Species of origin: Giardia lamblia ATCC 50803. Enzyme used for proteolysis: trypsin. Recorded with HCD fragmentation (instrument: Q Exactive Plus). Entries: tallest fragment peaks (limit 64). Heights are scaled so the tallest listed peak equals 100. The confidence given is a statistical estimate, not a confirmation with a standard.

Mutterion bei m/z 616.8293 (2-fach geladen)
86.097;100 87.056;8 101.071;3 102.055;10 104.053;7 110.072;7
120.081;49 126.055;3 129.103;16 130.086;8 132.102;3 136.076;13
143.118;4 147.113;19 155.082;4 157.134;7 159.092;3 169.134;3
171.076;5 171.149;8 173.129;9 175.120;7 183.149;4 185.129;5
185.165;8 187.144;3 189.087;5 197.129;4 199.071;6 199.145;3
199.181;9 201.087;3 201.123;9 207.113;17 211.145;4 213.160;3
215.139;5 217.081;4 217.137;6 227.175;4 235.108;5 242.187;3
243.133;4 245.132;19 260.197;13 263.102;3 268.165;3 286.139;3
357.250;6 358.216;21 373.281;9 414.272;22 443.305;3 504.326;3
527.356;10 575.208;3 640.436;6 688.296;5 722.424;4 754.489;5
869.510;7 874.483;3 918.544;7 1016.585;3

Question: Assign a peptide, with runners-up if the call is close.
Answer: ESFDNLLGPLK
Confidence: almost certain

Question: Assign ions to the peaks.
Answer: y1+ 147.113; y2+ 260.197; y3+ 357.250; y4+ 414.272; y5+ 527.356; y6+ 640.436; y7+ 754.489; y8+ 869.510; y9+ 1016.585; b2+ 217.081; y1-H2O+ 129.103; y1-NH3+ 130.086; y2-H2O+ 242.187; b2-H2O+ 199.071; b5-H2O+ 575.208; b6-H2O+ 688.296; a1+ 102.055; a2+ 189.087; int GP 155.082; int PL-CO 183.149; int LL-CO 199.181; int SF-CO 207.113; int PL 211.145; int LL 227.175; int SF 235.108; int FD 263.102; int LGP 268.165; immonium L/I 86.097; immonium N 87.056; immonium F 120.081

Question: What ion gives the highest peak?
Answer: The m/z 86.097 peak is immonium L/I, meaning the immonium ion of leucine or isoleucine.

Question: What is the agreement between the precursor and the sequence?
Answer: Theoretical m/z = 616.8297, thus error = -0.7 ppm.